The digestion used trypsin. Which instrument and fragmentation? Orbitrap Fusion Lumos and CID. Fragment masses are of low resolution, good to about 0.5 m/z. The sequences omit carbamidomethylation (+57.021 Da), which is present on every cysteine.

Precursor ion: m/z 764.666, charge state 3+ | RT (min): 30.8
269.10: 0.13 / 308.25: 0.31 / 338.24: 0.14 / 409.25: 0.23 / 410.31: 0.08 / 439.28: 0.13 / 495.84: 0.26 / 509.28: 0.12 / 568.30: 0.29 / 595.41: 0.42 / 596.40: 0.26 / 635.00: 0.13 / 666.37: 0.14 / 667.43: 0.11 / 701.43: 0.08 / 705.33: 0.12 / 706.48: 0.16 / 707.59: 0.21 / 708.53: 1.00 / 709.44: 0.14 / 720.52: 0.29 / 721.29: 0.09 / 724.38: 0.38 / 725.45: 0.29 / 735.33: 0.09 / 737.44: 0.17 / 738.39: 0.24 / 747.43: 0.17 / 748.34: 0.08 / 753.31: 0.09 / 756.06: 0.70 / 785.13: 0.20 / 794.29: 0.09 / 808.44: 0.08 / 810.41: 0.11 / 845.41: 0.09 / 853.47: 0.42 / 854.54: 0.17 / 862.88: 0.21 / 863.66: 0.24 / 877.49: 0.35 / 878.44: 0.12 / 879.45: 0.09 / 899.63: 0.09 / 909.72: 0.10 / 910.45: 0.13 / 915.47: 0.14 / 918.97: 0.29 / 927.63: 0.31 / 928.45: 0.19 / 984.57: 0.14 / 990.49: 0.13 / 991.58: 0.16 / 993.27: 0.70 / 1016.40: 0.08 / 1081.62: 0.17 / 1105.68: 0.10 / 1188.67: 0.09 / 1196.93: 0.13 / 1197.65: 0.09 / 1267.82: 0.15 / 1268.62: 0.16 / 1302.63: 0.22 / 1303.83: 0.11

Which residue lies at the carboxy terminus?
Residue: arginine (R).

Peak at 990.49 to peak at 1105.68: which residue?
The interval measures 115.19 and matches aspartate (D), residue mass 115.03.

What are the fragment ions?
| m/z | ion |
|---|---|
| 595.41 | y5 |
| 724.38 | y6 +E |
| 853.47 | y7 +E |
| 990.49 | y8 +H |
| 495.84 | y8(2+) |
| 1105.68 | y9 +D |
| 1268.62 | y10 +Y |
| 635.00 | y10(2+) |
| 708.53 | y11(2+) +F |
| 794.29 | y13(2+) +GD |
| 862.88 | y14(2+) +H |
| 927.63 | y15(2+) +E |
| 993.27 | y16(2+) +M |
| 308.25 | b3 +VAH |
| 439.28 | b4 +M |
| 568.30 | b5 +E |
| 705.33 | b6 +H |
| 877.49 | b8 +GD |
| 1302.63 | b11 +FYD |
| 720.52 | b12(2+) +H |
| 785.13 | b13(2+) +E |
| 1016.40 | b17(2+) |
| 854.54 | y7 isotope |
| 878.44 | b8 isotope |
| 1303.83 | b11 isotope |

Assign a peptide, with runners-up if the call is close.
VAHMEHGDFYDHEESFVSR
P(correct): 99%
Runners-up: none in contention

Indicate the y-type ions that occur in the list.
y5, y6, y7, y8, y9, y10, y11, y13, y14, y15 and y16.

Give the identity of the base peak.
The ion at m/z 708.53 is y11(2+), corresponding to the last 11 residues (FYDHEESFVSR), charge 2+.

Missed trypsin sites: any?
Count: 0.